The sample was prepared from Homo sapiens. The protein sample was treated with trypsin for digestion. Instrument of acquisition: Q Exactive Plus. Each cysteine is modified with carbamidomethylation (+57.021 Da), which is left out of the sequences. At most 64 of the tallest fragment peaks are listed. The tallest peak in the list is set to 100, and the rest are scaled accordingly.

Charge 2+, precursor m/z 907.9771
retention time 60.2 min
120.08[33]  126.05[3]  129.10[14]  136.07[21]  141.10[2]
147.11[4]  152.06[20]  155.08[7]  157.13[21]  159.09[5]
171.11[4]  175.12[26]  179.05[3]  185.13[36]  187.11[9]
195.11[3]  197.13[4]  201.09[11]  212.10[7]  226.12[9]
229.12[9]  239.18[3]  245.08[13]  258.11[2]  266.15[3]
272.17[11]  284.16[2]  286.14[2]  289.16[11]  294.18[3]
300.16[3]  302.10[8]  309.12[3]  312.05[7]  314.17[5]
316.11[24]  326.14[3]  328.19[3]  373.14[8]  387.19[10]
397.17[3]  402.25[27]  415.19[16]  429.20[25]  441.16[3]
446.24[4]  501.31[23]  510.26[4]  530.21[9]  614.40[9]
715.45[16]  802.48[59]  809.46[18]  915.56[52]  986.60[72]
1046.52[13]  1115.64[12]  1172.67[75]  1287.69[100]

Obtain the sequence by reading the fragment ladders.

The neutral mass calculated from the precursor m/z 907.9771 and charge 2+ is 1813.940 Da.

The y series is read from the C-terminus and starts from water plus a proton (19.018):
y1 175.12: +156.10 = R
y2 289.16: +114.04 = N
y3 402.25: +113.09 = L/I
y4 501.31: +99.06 = V
y5 614.40: +113.09 = L/I
y6 715.45: +101.05 = T
y7 802.48: +87.03 = S
y8 915.56: +113.08 = L/I
y9 986.60: +71.04 = A
y10 1115.64: +129.04 = E
y11 1172.67: +57.03 = G
y12 1287.69: +115.02 = D
Gap from the last y ion to MH+: 527.26 = a gap that this step does not resolve

The b-ion series, read from the N-terminus, with a start of 1.007 (one proton):
b2 185.13: +184.12 = a gap that fits A + L/I (order open)
b3 314.17: +129.04 = E
b4 429.20: +115.03 = D

b 429.20 plus y 1287.69 differs from the neutral mass plus two protons by 99.06 = V

These steps get as far as {184.12}EDVDGEALSTLVLNR, leaving the gaps open. I and L are not distinguished.

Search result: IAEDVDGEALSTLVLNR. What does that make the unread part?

IA weighs 184.121, for the gap of 184.12.
Total: 1813.942 Da calculated, 1813.940 Da from the precursor.

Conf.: firm, 99%
Assignments:
1287.69  y12
1172.67  y11
986.60  y9
802.48  y7
915.56  y8
185.13  b2
402.25  y3
175.12  y1
429.20  b4
316.11  AED internal
501.31  y4
157.13  a2
715.45  y6
245.08  ED internal
1115.64  y10
201.09  AE internal
289.16  y2
614.40  y5
302.10  DGE internal
373.14  DGEA internal
314.17  b3
510.26  b5-H2O
258.11  GEA internal